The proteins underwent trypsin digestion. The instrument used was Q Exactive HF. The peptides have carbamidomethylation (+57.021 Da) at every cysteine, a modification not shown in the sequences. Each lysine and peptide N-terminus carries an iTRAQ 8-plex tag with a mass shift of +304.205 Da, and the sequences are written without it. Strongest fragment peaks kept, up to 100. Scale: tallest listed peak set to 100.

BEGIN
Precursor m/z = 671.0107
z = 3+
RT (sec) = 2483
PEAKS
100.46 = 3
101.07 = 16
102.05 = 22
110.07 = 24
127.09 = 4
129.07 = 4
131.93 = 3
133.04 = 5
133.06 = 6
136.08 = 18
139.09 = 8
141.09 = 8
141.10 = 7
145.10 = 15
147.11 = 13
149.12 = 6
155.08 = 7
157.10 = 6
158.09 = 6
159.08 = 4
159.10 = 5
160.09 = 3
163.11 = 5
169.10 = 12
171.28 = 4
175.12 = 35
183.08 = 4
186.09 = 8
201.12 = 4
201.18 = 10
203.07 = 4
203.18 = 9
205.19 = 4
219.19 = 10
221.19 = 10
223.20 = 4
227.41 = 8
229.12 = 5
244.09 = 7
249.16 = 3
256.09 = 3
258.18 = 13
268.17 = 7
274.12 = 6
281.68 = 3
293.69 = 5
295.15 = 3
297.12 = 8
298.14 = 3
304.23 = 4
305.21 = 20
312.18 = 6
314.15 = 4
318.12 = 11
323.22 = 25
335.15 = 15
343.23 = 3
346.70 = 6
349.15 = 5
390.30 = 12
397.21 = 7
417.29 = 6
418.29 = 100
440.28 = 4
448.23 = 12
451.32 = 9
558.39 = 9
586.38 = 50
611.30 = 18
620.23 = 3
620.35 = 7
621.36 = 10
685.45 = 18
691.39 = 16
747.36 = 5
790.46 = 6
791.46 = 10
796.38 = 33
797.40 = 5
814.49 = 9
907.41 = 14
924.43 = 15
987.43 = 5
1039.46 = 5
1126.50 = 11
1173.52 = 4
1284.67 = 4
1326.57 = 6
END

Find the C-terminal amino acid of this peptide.
R (arginine).

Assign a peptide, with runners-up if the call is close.
LPAVEASDQGQYLCR
Estimated confidence: secure
Could also be: none close

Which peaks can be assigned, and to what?
175.12 y1, 335.15 y2, 448.23 y3, 611.30 y4, 796.38 y6, 924.43 y7, 1039.46 y8, 1126.50 y9, 1326.57 y11, 418.29 b1, 586.38 b3, 685.45 b4, 814.49 b5, 158.09 y1-NH3, 318.12 y2-NH3, 907.41 y7-NH3, 390.30 a1, 558.39 a3, 159.08 int(AS), 169.10 int(PA), 186.09 int(QG), 201.12 int(VE-CO), 203.07 int(SD), 229.12 int(VE), 244.09 int(DQ), 268.17 int(PAV), 274.12 int(LC), 314.15 int(QGQ), 397.21 int(PAVE), 101.07 imm Q, 102.05 imm E, 133.04 imm C(cam), 136.08 imm Y